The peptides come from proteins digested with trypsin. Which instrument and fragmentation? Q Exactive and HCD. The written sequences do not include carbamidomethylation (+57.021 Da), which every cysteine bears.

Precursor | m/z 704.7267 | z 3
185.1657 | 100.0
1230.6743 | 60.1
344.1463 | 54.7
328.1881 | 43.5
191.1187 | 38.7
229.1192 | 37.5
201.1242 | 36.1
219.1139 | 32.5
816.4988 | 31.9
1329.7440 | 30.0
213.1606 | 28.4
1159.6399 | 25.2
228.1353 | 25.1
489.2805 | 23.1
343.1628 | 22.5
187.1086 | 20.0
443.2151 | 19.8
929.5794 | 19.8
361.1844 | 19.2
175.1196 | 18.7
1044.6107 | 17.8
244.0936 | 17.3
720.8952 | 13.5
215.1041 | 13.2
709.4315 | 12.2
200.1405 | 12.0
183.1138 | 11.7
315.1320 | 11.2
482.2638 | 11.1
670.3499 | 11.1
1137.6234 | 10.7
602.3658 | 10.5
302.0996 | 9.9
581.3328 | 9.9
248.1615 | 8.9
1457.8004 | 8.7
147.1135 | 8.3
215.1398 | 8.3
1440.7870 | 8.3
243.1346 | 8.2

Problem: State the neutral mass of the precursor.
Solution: Evaluating 3 × (m/z − 1.00728) gives 2111.158 Da.

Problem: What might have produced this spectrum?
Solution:
* VIDLDVQVADDILTIKGER (confidence 99%)

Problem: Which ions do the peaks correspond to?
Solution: y1 at 175.1196 | y3 at 361.1844 | y4 at 489.2805 | y5 at 602.3658 | y7 at 816.4988 | y8 at 929.5794 | y9 at 1044.6107 | y10 at 1159.6399 | y11 at 1230.6743 | y12 at 1329.7440 | y13 at 1457.8004 | b2 at 213.1606 | b3 at 328.1881 | y13-NH3 at 1440.7870 | y13-NH3++ at 720.8952 | a2 at 185.1657 | internal-DV-CO at 187.1086 | internal-VQ-CO at 200.1405 | internal-ID-CO at 201.1242 | internal-DV at 215.1041 | internal-LT at 215.1398 | internal-VQ at 228.1353 | internal-ID at 229.1192 | internal-ADD at 302.0996 | internal-DVQ at 343.1628 | internal-DLD at 344.1463 | internal-DLDV at 443.2151

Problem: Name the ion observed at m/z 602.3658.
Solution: m/z 602.3658 is assigned as y5, that is, the last 5 residues (IKGER), charge 1+.

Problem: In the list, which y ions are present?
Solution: y1, y3, y4, y5, y7, y8, y9, y10, y11, y12 and y13.

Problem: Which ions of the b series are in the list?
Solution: b2 and b3.